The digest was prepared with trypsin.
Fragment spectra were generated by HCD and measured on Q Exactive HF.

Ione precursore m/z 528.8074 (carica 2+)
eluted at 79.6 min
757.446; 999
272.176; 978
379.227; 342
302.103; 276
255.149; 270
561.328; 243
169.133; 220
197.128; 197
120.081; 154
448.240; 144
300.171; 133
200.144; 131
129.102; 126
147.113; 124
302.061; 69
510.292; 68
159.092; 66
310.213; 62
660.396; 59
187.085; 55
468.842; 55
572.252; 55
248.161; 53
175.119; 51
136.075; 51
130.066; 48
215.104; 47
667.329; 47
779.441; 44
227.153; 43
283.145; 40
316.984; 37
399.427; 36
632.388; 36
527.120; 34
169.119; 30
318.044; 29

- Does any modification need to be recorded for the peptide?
  No, none.

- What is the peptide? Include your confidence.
  WIPVIAETK
P(correct): 99%

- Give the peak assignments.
  129.10: y1-H2O; 147.11: y1; 159.09: W immonium; 169.13: internal PV-CO; 197.13: internal PV; 248.16: y2; 272.18: a2; 300.17: b2; 310.21: internal IPV; 379.23: y7++; 448.24: y4; 510.29: internal PVIAE; 561.33: y5; 660.40: y6; 757.45: y7

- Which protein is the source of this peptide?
  Glycosyl transferase family 1 (BSQ49_11090, A0A3S6QRE8, Liquorilactobacillus hordei), residues 354 to 362.